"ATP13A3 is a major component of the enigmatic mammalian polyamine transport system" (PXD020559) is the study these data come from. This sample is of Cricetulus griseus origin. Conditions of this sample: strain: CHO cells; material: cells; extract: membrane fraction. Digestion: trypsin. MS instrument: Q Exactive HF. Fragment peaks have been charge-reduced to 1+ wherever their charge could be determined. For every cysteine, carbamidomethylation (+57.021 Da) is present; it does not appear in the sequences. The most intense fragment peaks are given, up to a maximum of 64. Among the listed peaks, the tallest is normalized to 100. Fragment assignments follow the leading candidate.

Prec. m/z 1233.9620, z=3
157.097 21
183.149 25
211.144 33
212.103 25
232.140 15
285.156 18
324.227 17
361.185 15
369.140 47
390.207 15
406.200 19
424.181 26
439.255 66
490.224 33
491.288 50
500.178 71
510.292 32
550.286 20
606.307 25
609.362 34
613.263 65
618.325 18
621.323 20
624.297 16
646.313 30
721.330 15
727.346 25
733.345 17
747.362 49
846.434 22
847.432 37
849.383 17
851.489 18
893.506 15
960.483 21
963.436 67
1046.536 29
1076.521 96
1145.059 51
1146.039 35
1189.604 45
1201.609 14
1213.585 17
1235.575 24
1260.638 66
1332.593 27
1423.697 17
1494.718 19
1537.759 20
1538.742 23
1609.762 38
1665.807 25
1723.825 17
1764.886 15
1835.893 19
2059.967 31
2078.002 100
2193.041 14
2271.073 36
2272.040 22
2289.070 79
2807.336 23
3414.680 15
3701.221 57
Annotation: 157.097 [b2], 183.149 [internal PL-CO], 211.144 [internal PL], 212.103 [internal PN], 285.156 [b3], 324.227 [internal PLL], 439.255 [internal PLLD], 491.288 [y4], 510.292 [internal PLLDA], 606.307 [y5], 609.362 [internal PLLDAV], 624.297 [internal PNPSEV], 721.330 [y6], 849.383 [y7], 893.506 [b9], 963.436 [y8], 1076.521 [y9], 1145.059 [y20^2+], 1189.604 [y10], 1201.609 [y21^2+], 1260.638 [y11], 1423.697 [y12], 1537.759 [y13], 1665.807 [y14], 1764.886 [y15], 2059.967 [y18-H2O], 2078.002 [y18], 2271.073 [y20-H2O], 2272.040 [y20-NH3], 2289.070 [y20], 2807.336 [y24]
First choice: GVQPLLDAVLEYLPNPSEVQNYAILNQDDSKEK (near certain, 99%)
PTMs: none
Chemical formula: C164H259N41O56
Theoretical neutral mass: 3698.8679 Da
Precursor mass error: -1.0 ppm
Matched intensity: 55%
From protein: Elongation factor G, mitochondrial (Gfm1, G3I518)
Protein's organism: Cricetulus griseus
Observed mass: 3698.864 Da
Order not shown by the fragments: G1-V2, P4-V9, L10-Y12, P14-N15, P16-E18, S30-K33